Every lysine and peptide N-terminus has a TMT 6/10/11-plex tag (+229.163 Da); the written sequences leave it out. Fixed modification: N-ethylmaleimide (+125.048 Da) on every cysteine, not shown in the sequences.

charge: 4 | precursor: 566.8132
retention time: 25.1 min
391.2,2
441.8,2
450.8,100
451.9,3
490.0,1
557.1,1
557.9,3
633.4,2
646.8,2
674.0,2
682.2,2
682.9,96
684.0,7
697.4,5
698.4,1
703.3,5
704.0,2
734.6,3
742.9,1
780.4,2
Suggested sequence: MSQGFPSERDPSALKR (fairly confident, 90%)
Chemical formula: C92[13C]8H164N26[15N]2O29S
Theoretical neutral mass: 2263.2149 Da
Matched intensity: 81%
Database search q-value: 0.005
Source protein: Eukaryotic translation initiation factor 4 gamma 3 (Eif4g3, Q80XI3)
Residues the ladder does not order: M1-D10, P11-R16
Fragment annotation: 450.8 = y6^2 | 682.9 = b10^2

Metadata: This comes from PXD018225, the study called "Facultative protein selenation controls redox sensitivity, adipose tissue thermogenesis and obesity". Biological source: Mus musculus. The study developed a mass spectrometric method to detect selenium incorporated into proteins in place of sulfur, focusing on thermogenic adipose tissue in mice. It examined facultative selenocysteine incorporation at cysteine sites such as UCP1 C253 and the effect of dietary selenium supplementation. Digestion of the proteins employed trypsin. Spectra from LTQ Orbitrap Velos, fragmentation method CID. Expect fragment mass errors of up to 0.5 m/z.